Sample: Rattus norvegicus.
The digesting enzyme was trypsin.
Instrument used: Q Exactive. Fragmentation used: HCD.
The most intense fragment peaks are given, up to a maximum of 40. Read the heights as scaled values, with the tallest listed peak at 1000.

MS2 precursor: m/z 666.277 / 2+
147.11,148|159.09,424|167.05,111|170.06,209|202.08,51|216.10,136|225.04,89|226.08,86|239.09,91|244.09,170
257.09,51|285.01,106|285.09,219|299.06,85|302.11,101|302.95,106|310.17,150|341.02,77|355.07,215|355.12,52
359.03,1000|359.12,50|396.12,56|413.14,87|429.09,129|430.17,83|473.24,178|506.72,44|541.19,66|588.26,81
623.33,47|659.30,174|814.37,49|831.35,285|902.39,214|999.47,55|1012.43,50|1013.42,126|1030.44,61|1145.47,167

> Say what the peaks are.
147.11 = y1, 310.17 = y2, 473.24 = y3, 588.26 = y4, 659.30 = y5, 831.35 = y7, 902.39 = y8, 1030.44 = y9, 1145.47 = y10, 302.11 = b2, 430.17 = b3, 1012.43 = y9-H2O, 1013.42 = y9-NH3, 506.72 = y9-H2O++, 413.14 = b3-NH3, 216.10 = DQ-CO internal, 244.09 = DQ internal, 359.12 = GDAD internal, 159.09 = imm W

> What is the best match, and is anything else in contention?
WDQAGDADYYK
Est. probability: 0.90